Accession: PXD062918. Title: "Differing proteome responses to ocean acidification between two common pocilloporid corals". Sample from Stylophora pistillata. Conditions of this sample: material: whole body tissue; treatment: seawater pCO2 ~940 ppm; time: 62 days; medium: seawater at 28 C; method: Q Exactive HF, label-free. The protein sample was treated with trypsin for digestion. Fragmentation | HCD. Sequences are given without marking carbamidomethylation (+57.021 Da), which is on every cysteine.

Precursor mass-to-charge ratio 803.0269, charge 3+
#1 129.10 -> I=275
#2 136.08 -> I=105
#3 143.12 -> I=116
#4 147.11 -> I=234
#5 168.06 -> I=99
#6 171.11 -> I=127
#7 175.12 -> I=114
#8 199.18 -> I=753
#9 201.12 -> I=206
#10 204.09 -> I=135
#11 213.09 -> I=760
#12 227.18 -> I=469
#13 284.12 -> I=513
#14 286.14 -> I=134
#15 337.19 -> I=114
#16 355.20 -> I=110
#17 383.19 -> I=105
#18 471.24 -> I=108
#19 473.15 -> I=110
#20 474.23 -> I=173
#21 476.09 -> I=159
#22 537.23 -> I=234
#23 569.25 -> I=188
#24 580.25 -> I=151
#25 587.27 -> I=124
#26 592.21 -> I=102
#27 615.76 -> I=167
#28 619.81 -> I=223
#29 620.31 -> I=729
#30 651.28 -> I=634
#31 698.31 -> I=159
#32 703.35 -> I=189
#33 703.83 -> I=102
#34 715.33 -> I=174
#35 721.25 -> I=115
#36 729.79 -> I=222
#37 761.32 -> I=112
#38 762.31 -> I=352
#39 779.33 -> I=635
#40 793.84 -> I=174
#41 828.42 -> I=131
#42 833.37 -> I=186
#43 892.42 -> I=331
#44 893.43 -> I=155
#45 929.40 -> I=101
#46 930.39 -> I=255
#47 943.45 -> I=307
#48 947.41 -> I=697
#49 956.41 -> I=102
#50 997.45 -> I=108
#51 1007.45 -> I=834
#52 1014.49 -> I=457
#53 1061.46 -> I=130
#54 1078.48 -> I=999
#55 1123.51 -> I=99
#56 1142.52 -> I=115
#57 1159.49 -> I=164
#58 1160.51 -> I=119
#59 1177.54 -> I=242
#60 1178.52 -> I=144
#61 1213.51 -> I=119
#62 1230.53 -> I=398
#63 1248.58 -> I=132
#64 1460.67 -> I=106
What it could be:
1. LIEDSM[+15.9949]QNPDAVADIQNNM[+15.9949]EK	99%
Elemental formula: C97H159N27O40S2; Error: -3.8 ppm; Share of listed intensity explained: 72%; Protein: Microtubule-actin cross-linking factor 1, isoforms 1/2/3/5 (MACF1, A0A2B4SNH0); Measured neutral mass: 2406.059 Da; Order taken from the database: E3-D4, S5-Q7, P9-D10, N18-E20
Annotated peaks: y1 +K = 147.11, y4 +NM[+15.9949]E = 537.23, y5 +N = 651.28, y6 +Q = 779.33, y7 +I = 892.42, y8 +D = 1007.45, y9 +A = 1078.48, y10 +V = 1177.54, y11 +A = 1248.58, y13 +PD = 1460.67, b2 +LI = 227.18, b4 +ED = 471.24, b7 +SM[+15.9949]Q = 833.37, b8 +N = 947.41, b10 +PD = 1159.49, b11 +A = 1230.53, y1-H2O = 129.10, y5-CH4SO = 587.27, y6-CH4SO = 715.33, y6-H2O = 761.32, y6-NH3 = 762.31, y7-CH4SO = 828.42, y8-CH4SO = 943.45, y9-CH4SO = 1014.49, y9-NH3 = 1061.46, b8-H2O = 929.40, b8-NH3 = 930.39, b11-NH3 = 1213.51, a2 = 199.18, int AV-CO = 143.12, int AV = 171.11, int PD = 213.09, int PDA = 284.12, int DAV = 286.14, int PDAV = 383.19, int PDAVAD = 569.25